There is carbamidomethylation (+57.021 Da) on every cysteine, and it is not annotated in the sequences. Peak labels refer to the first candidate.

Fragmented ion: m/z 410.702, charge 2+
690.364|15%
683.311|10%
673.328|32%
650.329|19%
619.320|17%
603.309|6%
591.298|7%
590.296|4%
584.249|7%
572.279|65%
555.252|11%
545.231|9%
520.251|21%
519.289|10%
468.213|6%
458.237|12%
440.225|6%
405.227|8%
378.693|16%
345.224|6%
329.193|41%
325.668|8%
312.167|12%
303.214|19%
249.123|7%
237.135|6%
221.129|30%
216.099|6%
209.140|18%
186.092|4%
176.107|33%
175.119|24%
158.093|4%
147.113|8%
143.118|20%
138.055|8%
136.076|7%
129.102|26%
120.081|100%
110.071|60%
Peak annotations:
175.119 → y1 +R
329.193 → y3 +PG
458.237 → y4 +E
572.279 → y5 +N
673.328 → y6 +T
249.123 → b2 +FT
158.093 → y1-NH3
312.167 → y3-NH3
440.225 → y4-H2O
555.252 → y5-NH3
221.129 → a2
216.099 → int TN
120.081 → immonium F
Best match: FTNEPGR
Probability correct: 0.99
PTMs: none | Bonds covered: 5 of 6 | Neutral mass: 819.389 Da | Peptide ends: one end was not made by the enzyme

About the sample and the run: Enzymatic digestion was performed using trypsin. Run on Orbitrap Exploris 480, fragmented with HCD.